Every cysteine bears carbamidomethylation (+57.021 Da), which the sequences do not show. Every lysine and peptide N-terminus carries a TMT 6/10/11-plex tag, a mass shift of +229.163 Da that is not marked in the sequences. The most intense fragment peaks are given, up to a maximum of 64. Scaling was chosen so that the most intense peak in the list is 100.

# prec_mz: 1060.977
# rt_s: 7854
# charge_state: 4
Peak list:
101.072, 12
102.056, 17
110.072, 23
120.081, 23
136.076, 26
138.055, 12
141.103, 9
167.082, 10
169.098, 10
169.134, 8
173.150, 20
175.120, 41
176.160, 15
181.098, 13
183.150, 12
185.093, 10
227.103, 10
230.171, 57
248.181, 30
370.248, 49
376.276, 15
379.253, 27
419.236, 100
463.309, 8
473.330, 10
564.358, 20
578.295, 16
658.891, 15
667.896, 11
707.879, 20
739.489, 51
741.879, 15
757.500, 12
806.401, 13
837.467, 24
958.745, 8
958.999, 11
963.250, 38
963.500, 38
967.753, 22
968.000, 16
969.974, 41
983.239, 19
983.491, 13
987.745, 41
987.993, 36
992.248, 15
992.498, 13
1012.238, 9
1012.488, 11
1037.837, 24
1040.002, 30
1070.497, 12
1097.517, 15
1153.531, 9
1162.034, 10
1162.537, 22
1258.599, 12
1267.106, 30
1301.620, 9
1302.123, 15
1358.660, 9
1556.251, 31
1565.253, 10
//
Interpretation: S(+79.97)KT(+79.97)PPSNLS(+79.97)PIEDAS(+79.97)PTEELRQAAEMEELHR
Posterior probability: 40%
Also possible: S(+79.97)KTPPS(+79.97)NLS(+79.97)PIEDAS(+79.97)PTEELRQAAEMEELHR [30%]; SKT(+79.97)PPS(+79.97)NLS(+79.97)PIEDAS(+79.97)PTEELRQAAEMEELHR [15%]; S(+79.97)KT(+79.97)PPS(+79.97)NLSPIEDAS(+79.97)PTEELRQAAEMEELHR [5%]
Neutral mass: 4239.879 Da
Labelled peaks (first sequence): immonium Q = 101.07, immonium E = 102.06, immonium H = 110.07, y1 = 175.12, whole tag = 230.17, b3-98^2 = 419.24, y12^2 = 741.88, y13^2 = 806.40, b3-98 = 837.47, y16^2 = 969.97, y18-98^2 = 1040.00, y19-98^2 = 1097.52, y20-98^2 = 1162.03, y20-98^2+i = 1162.54, y22-98^2 = 1267.11

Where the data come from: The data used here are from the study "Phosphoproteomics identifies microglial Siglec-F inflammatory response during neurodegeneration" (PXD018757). Sample from Mus musculus. Conditions of this sample: method: TMT labelled, phosphopeptide enrichment, LC-MS/MS. The proteins had been digested by trypsin. Precursor fragmentation: HCD.